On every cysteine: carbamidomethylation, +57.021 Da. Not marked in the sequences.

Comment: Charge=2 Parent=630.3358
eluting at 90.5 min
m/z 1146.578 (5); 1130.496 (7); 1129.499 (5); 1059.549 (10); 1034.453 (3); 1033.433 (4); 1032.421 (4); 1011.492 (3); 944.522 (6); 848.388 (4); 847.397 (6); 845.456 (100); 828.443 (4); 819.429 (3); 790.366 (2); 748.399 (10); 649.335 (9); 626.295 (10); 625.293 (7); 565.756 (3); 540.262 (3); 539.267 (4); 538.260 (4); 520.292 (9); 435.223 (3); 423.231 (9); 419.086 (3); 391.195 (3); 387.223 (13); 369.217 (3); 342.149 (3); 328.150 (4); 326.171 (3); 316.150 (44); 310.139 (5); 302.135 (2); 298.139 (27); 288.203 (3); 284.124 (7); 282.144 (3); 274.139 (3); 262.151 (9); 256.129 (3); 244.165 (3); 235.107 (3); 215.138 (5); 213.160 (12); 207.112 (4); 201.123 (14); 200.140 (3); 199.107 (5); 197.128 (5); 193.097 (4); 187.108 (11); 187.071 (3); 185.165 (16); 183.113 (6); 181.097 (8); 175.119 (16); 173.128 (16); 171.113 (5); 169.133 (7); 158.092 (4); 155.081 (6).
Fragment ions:
175.119	y1 +R
288.203	y2 +L
520.292	y4 +TM
649.335	y5 +E
748.399	y6 +V
845.456	y7 +P
423.231	y7++
944.522	y8 +V
1059.549	y9 +D
1146.578	y10 +S
201.123	b2 +LS
316.150	b3 +D
158.092	y1-NH3
183.113	b2-H2O
298.139	b3-H2O
173.128	a2
169.133	int VP-CO
197.128	int VP
284.124	int SDV-H2O
302.135	int SDV
326.171	int PVE
Best hit: LSDVPVETMLR, 99%
Formula: C54H94N14O18S
Monoisotopic mass: 1258.6591 Da
Precursor mass error: -1.6 ppm
Share of listed intensity explained: 59%
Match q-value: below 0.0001
Source protein: Renal dipeptidase family protein (SPO1542, Q5LT72)
Measured neutral mass: 1258.657 Da
Order not shown by the fragments: T8-M9

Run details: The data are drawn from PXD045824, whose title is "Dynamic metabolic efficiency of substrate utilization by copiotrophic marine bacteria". Organisms in this study: Alteromonas macleodii and Ruegeria pomeroyi DSS-3. Conditions of this sample: strain: DSS-3; material: cells; medium: acetate. Digestion was done with trypsin. What were the spectra measured on? Orbitrap Fusion.